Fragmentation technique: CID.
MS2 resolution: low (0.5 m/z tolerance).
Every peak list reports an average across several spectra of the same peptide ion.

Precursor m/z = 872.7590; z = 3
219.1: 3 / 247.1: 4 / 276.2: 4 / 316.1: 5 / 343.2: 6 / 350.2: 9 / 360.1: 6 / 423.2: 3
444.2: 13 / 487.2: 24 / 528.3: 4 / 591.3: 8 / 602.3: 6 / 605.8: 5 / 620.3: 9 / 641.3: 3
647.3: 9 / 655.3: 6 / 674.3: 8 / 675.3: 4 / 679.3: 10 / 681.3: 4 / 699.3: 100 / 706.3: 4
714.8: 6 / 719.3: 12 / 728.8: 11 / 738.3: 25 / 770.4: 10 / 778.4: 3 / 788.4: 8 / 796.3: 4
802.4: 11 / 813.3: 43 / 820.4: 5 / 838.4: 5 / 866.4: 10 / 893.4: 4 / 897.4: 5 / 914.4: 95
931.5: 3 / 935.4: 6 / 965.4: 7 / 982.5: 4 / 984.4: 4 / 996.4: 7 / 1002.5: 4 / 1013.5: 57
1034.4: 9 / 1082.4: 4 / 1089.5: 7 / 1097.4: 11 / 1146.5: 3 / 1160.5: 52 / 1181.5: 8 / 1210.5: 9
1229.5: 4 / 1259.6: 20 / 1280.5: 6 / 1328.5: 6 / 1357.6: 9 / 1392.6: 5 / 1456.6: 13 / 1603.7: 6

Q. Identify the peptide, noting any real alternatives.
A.
1. FFKPAM(ox)PFDLM(ox)VFVTNPDGSPAR: 99%

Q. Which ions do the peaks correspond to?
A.
* 343.2 = y3+
* 350.2 = y7++
* 423.2 = b3+
* 487.2 = y5+
* 591.3 = b5+
* 602.3 = y6+
* 605.8 = b10++
* 679.3 = b11++
* 681.3 = y7-H2O+
* 699.3 = y7+
* 728.8 = b12++
* 738.3 = b6+
* 796.3 = y8-NH3+
* 802.4 = b13++
* 813.3 = y8+
* 893.4 = b15-H2O++
* 897.4 = y9-NH3+
* 914.4 = y9+
* 965.4 = b8-NH3+
* 982.5 = b8+
* 996.4 = y10-NH3+
* 1013.5 = y10+
* 1097.4 = b9+ or y20++
* 1160.5 = y11+
* 1210.5 = b10+
* 1259.6 = y12+
* 1357.6 = b11+
* 1456.6 = b12+
* 1603.7 = b13+

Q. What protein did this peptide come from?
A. Complement C3 (C3, P01026), residues 363 to 385.